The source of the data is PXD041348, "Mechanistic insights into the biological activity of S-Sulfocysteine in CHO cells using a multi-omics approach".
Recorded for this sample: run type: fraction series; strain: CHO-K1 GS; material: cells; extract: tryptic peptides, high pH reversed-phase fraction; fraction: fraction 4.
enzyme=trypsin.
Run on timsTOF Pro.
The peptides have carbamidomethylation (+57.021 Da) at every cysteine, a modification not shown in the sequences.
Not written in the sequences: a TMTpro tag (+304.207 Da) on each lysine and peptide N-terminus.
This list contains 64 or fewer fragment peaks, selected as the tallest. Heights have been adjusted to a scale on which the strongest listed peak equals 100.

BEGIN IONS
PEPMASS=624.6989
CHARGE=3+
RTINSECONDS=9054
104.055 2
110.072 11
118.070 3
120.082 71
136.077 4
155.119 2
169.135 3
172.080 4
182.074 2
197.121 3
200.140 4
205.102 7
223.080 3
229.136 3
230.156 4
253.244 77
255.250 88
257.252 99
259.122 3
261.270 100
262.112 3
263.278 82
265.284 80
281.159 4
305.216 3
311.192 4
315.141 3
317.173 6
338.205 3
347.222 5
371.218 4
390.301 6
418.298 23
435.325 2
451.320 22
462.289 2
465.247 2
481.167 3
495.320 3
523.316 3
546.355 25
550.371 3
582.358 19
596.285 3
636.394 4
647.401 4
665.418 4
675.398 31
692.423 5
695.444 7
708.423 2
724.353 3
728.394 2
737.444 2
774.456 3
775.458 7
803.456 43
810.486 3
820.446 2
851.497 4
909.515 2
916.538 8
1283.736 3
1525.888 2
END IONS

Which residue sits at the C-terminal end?
Lysine (K)

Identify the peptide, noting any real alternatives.
1. LQEQIFNLMK | 99%

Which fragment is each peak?
120.082 = F immonium, 305.216 = whole tag, 390.301 = a1+, 418.298 = b1+, 451.320 = y1+, 546.355 = b2+, 582.358 = y2+, 647.401 = a3+, 675.398 = b3+, 695.444 = y3+, 775.458 = a4+, 803.456 = b4+, 916.538 = b5+

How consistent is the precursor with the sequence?
Theoretical m/z 624.7018; mass error -4.7 ppm.

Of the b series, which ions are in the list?
b1, b2, b3, b4 and b5.

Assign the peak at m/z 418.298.
What appears at m/z 418.298 is b1+, namely the first residue (L), charge 1+.